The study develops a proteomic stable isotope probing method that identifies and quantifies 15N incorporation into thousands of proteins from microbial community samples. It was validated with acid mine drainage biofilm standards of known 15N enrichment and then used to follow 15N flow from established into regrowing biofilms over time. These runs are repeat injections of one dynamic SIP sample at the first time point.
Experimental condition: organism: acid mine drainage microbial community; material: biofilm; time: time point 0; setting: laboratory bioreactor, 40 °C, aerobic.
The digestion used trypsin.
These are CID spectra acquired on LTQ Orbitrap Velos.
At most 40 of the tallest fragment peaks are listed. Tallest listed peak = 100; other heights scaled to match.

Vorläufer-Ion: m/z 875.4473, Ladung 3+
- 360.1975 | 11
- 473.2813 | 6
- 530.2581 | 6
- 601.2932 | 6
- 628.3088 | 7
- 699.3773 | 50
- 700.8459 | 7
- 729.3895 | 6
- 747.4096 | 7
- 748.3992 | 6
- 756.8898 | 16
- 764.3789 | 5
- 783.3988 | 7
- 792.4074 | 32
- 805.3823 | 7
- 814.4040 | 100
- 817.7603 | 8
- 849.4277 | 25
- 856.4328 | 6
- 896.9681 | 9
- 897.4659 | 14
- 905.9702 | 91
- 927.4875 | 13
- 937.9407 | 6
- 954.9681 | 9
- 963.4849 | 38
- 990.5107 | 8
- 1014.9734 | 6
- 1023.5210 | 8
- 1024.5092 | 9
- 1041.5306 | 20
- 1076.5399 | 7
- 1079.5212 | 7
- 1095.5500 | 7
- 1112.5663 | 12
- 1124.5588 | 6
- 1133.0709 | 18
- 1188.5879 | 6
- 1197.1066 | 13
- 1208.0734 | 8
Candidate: VVEHYPSPETLFLANIDPEIQGR
P(correct): 0.90
Modifications: none
Monoisotopic mass: 2623.3282 Da
Error: -3.1 ppm
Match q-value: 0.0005
Neutral mass: 2623.320 Da
Residues whose order the peaks leave open: V1-Y5, P6-L13, P18-E19, G22-R23
Fragment matches: 360.1975: y3, 473.2813: y4, 628.3088: b5, 699.3773: y6, 756.8898: b13^2, 783.3988: b14-18^2, 792.4074: b14^2, 814.4040: y7, 849.4277: b15^2, 896.9681: b16-18^2, 897.4659: b16-17^2, 905.9702: b16^2, 927.4875: y8, 954.9681: b17-17^2, 963.4849: b17^2, 990.5107: y18-17^2, 1023.5210: y9-18, 1024.5092: y9-17, 1041.5306: y9, 1076.5399: b19^2, 1095.5500: y10-17, 1112.5663: y10, 1124.5588: b20-17^2, 1133.0709: b20^2, 1188.5879: b21-17^2, 1197.1066: b21^2